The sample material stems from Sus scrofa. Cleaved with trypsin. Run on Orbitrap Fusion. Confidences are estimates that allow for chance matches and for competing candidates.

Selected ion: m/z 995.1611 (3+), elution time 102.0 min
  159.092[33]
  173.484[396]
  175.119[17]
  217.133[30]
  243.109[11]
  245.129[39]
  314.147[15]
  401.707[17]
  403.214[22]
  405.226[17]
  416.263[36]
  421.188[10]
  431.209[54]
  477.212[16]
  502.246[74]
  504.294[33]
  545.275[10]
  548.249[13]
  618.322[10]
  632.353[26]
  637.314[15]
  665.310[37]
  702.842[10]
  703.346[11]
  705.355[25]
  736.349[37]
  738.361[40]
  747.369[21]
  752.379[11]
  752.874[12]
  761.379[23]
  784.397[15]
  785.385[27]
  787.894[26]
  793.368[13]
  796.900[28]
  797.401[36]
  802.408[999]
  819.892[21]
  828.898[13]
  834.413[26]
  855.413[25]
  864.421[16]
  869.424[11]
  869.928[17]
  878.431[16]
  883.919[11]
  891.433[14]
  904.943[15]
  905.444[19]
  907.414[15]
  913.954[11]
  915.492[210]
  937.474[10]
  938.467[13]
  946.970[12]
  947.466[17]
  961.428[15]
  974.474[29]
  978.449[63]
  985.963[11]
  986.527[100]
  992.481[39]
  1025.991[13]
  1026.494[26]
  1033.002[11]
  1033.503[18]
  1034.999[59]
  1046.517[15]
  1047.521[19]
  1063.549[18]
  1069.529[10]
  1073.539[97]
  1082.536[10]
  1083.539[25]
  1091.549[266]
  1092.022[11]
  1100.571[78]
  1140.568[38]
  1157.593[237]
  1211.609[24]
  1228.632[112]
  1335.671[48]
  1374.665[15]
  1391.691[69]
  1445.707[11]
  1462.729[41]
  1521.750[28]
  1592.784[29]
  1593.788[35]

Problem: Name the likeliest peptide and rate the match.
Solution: {"GPHLVQSDGTVPFWAYAGNAIPSSDQIR": "firm"}

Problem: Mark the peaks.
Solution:
  159.092 immonium W
  175.119 y1
  217.133 PF-CO internal
  243.109 AGN internal
  245.129 PF internal
  314.147 AGNA internal
  401.707 y7^2+
  405.226 b4
  416.263 y3
  421.188 WAY internal
  431.209 PFW internal
  502.246 PFWA internal
  504.294 b5
  618.322 y5
  632.353 b6
  665.310 PFWAY internal
  705.355 y6
  736.349 PFWAYA internal
  752.379 b14-H2O^2+
  752.874 b14-H2O^2+ isotope
  761.379 b14^2+
  784.397 y7-H2O
  785.385 y7-NH3
  787.894 b15-H2O^2+
  796.900 b15^2+
  797.401 b15^2+ isotope
  802.408 y7
  834.413 b8
  869.424 b16-H2O^2+
  869.928 b16-H2O^2+ isotope
  878.431 b16^2+
  891.433 b9
  904.943 b17-H2O^2+
  905.444 b17-H2O^2+ isotope
  913.954 b17^2+
  915.492 y8
  946.970 y17^2+
  947.466 y17^2+ isotope
  974.474 b10-H2O
  986.527 y9
  992.481 b10
  1025.991 b20-H2O^2+
  1026.494 b20-NH3^2+
  1034.999 b20^2+
  1063.549 a11
  1073.539 b11-H2O
  1082.536 b21-H2O^2+
  1083.539 y10-NH3
  1091.549 b11
  1100.571 y10
  1140.568 y11-NH3
  1157.593 y11
  1211.609 y12-NH3
  1228.632 y12
  1335.671 b13
  1374.665 y13-NH3
  1391.691 y13
  1445.707 y14-NH3
  1462.729 y14
  1521.750 b14
  1592.784 b15
  1593.788 b15 isotope

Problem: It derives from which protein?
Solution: Lectin, mannose binding 1 (LMAN1, F1SMS8), residues 62 to 89.

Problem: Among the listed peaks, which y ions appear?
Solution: y1, y3, y5, y6, y7, y8, y9, y10, y11, y12, y13, y14 and y17.